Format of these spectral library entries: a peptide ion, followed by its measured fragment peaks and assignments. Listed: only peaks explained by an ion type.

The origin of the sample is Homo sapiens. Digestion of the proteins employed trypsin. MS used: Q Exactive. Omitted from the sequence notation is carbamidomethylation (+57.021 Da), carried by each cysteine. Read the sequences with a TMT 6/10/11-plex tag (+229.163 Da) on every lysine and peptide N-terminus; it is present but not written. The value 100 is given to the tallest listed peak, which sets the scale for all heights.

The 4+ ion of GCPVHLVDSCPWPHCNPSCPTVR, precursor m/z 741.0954
BEGIN PEAKS
110.071 : 100 <immonium H>
133.043 : 12 <immonium C(cam)>
159.091 : 7 <immonium W>
175.119 : 11 <y1+>
207.124 : 8 <internal PH-CO>
223.155 : 7 <internal HL-CO>
230.170 : 18 <cleaved tag>
235.119 : 22 <internal PH>
248.070 : 3 <internal SC>
251.150 : 5 <internal HL>
256.144 : 15 <internal PW-CO>
284.139 : 7 <internal PW>
287.191 : 5 <b1+>
327.112 : 4 <internal SCP-H2O>
345.123 : 3 <internal SCP>
419.227 : 11 <a2+>
447.222 : 53 <b2+>
455.261 : 9 <y4-NH3+>
472.287 : 11 <y4+>
509.192 : 6 <internal PHCN>
544.274 : 11 <b3+>
615.349 : 50 <a4+>
643.343 : 83 <b4+>
662.797 : 4 <y11++>
677.825 : 4 <b10++>
719.351 : 4 <y6+>
752.407 : 19 <a5+>
780.402 : 67 <b5+>
799.377 : 4 <y7-NH3+>
816.403 : 32 <y7+>
893.489 : 16 <b6+>
913.422 : 5 <y8-NH3+>
930.447 : 17 <y8+>
992.555 : 9 <b7+>
1090.476 : 27 <y9+>
1107.582 : 20 <b8+>
1176.603 : 7 <b9-H2O+>
1194.616 : 8 <b9+>
1227.536 : 14 <y10+>
1324.589 : 22 <y11+>
1336.634 : 8 <b10-H2O+>
END PEAKS
Chance of being right: 99%

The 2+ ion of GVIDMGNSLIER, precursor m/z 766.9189
BEGIN PEAKS
104.053 : 13 <immonium M>
112.087 : 10 <immonium R-NH3>
157.108 : 5 <y1-H2O+>
158.092 : 12 <y1-NH3+>
172.071 : 7 <internal GN>
175.119 : 100 <y1+>
215.139 : 4 <internal IE-CO>
230.170 : 61 <cleaved tag>
243.133 : 7 <internal IE>
259.103 : 5 <internal GNS>
259.196 : 13 <a1+>
287.138 : 12 <y2-NH3+>
287.191 : 46 <b1+>
304.161 : 9 <y2+>
315.167 : 4 <internal NSL>
358.265 : 45 <a2+>
386.260 : 52 <b2+>
400.221 : 9 <y3-NH3+>
417.245 : 8 <y3+>
471.347 : 6 <a3+>
499.343 : 25 <b3+>
530.329 : 7 <y4+>
614.371 : 92 <b4+>
617.362 : 8 <y5+>
745.412 : 20 <b5+>
788.427 : 13 <y7+>
802.435 : 23 <b6+>
888.485 : 4 <a7+>
901.453 : 4 <y8-H2O+>
916.477 : 23 <b7+>
919.467 : 97 <y8+>
975.508 : 11 <a8+>
985.500 : 38 <b8-H2O+>
1003.509 : 51 <b8+>
1017.462 : 4 <y9-NH3+>
1034.493 : 23 <y9+>
1098.587 : 10 <b9-H2O+>
1116.592 : 15 <b9+>
1147.578 : 20 <y10+>
1246.642 : 7 <y11+>
END PEAKS
Chance of being right: 99%